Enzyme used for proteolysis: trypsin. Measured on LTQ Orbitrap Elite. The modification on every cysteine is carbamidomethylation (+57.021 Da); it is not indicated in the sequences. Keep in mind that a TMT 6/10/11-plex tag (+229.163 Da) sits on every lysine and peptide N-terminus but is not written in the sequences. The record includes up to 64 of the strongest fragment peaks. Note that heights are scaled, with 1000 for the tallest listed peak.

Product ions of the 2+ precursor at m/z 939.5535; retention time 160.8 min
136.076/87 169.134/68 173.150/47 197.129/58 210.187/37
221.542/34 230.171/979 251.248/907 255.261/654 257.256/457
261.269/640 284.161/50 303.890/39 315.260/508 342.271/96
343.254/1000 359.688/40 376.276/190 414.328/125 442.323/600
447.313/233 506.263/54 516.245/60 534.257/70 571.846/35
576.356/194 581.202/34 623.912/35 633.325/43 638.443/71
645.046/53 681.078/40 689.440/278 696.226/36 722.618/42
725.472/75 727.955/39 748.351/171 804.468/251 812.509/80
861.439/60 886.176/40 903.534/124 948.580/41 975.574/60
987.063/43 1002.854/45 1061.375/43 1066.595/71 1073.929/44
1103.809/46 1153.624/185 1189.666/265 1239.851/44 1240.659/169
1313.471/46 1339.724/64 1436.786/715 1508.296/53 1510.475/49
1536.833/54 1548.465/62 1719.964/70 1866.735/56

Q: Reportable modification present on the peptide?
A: No.

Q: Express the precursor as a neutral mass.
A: The calculation (m/z − 1.00728) × 2 returns 1877.092 Da.

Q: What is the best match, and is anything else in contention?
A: IVPVSSYVDIEAK [0.99]

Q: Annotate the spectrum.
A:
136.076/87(imm(Y)) 169.134/68(internal-VP-CO) 173.150/47(unassigned) 197.129/58(internal-VP) 210.187/37(unassigned)
221.542/34(unassigned) 230.171/979(cleaved tag) 251.248/907(unassigned) 255.261/654(unassigned) 257.256/457(unassigned)
261.269/640(unassigned) 284.161/50(internal-PVS) 303.890/39(unassigned) 315.260/508(a1) 342.271/96(unassigned)
343.254/1000(b1) 359.688/40(unassigned) 376.276/190(y1) 414.328/125(a2) 442.323/600(b2)
447.313/233(y2) 506.263/54(unassigned) 516.245/60(unassigned) 534.257/70(internal-PVSSY) 571.846/35(unassigned)
576.356/194(y3) 581.202/34(unassigned) 623.912/35(unassigned) 633.325/43(internal-PVSSYV) 638.443/71(b4)
645.046/53(unassigned) 681.078/40(unassigned) 689.440/278(y4) 696.226/36(unassigned) 722.618/42(unassigned)
725.472/75(b5) 727.955/39(unassigned) 748.351/171(unassigned) 804.468/251(y5) 812.509/80(b6)
861.439/60(unassigned) 886.176/40(unassigned) 903.534/124(y6) 948.580/41(unassigned) 975.574/60(b7)
987.063/43(unassigned) 1002.854/45(unassigned) 1061.375/43(unassigned) 1066.595/71(y7) 1073.929/44(unassigned)
1103.809/46(unassigned) 1153.624/185(y8) 1189.666/265(b9) 1239.851/44(unassigned) 1240.659/169(y9)
1313.471/46(unassigned) 1339.724/64(y10) 1436.786/715(y11) 1508.296/53(unassigned) 1510.475/49(unassigned)
1536.833/54(unassigned) 1548.465/62(unassigned) 1719.964/70(unassigned) 1866.735/56(unassigned)